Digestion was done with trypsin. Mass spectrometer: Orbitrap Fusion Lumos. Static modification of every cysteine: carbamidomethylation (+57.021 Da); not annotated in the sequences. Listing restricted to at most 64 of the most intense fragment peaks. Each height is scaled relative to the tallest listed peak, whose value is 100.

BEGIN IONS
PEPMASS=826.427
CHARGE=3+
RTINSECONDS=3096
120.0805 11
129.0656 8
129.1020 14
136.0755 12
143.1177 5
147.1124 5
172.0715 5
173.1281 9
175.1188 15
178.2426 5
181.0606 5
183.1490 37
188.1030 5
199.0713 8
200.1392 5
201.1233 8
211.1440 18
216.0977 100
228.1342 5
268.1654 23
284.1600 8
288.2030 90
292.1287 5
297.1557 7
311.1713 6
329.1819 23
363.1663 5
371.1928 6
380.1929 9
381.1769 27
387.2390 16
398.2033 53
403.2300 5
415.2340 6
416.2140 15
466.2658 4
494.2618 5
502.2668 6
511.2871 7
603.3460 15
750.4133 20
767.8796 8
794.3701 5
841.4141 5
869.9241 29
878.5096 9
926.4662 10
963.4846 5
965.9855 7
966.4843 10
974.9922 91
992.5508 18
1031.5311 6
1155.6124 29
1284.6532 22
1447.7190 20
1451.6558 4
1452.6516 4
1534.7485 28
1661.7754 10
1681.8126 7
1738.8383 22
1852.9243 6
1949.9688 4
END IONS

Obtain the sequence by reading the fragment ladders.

The precursor ion (m/z 826.427, charge 3+) has a neutral mass of 2476.259 Da.

y series | from C-terminus | start H2O + H+ (19.018):
y1 175.1188: +156.1010 = R
y2 288.2030: +113.0842 = L/I
y3 403.2300: +115.0270 = D
y5 603.3460: +200.1160 = a gap that may be L/I + S, or T + V (this step gives no order)
y6 750.4133: +147.0673 = F
y7 878.5096: +128.0963 = K
y8 992.5508: +114.0412 = N
y9 1155.6124: +163.0616 = Y
y10 1284.6532: +129.0408 = E
y11 1447.7190: +163.0658 = Y
y12 1534.7485: +87.0295 = S
y13 1681.8126: +147.0641 = F
y14 1738.8383: +57.0257 = G
Gap between the last y ion and the whole peptide (MH+): 738.43 = a gap, not read here

The b ladder begins at 1.007 (a proton) and is read from the N-terminus:
b2 216.0977: +215.0904 = a gap that may be N + T, or Q + S (this step gives no order)
b3 329.1819: +113.0842 = L/I
b4 416.2140: +87.0321 = S

From b 416.2140, y 1738.8383 and the neutral mass: 323.22 = a gap, not read here

What the steps support is [215.0904 Da]LS[323.22 Da]GFSYEYNKF[200.1160 Da]DLR; they leave the rest open. I and L are not distinguished.

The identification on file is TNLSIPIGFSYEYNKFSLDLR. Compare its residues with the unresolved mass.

215.0904 = TN (calculated 215.091)
323.22 = IPI (calculated 323.221)
200.1160 = SL (calculated 200.116)
Total: 2476.264 Da calculated, 2476.259 Da from the precursor.

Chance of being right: 0.99
Peak labels:
| m/z | ion |
|---|---|
| 120.08 | imm(F) |
| 136.08 | imm(Y) |
| 173.13 | LS-CO internal |
| 175.12 | y1 |
| 183.15 | IP-CO internal |
| 188.10 | a2 |
| 199.07 | b2-NH3 |
| 200.14 | NL-CO internal |
| 201.12 | LS internal |
| 211.14 | IP internal |
| 216.10 | b2 |
| 228.13 | NL internal |
| 268.17 | PIG internal |
| 288.20 | y2 |
| 292.13 | GFS internal |
| 311.17 | b3-H2O |
| 329.18 | b3 |
| 398.20 | b4-H2O |
| 403.23 | y3 |
| 415.23 | PIGF internal |
| 416.21 | b4 |
| 502.27 | PIGFS internal |
| 511.29 | b5-H2O |
| 603.35 | y5 |
| 750.41 | y6 |
| 767.88 | y12++ |
| 841.41 | y13++ |
| 869.92 | y14++ |
| 878.51 | y7 |
| 926.47 | y15++ |
| 965.99 | y16-H2O++ |
| 966.48 | y16-NH3++ |
| 974.99 | y16++ |
| 992.55 | y8 |
| 1031.53 | y17++ |
| 1155.61 | y9 |
| 1284.65 | y10 |
| 1447.72 | y11 |
| 1534.75 | y12 |
| 1681.81 | y13 |
| 1738.84 | y14 |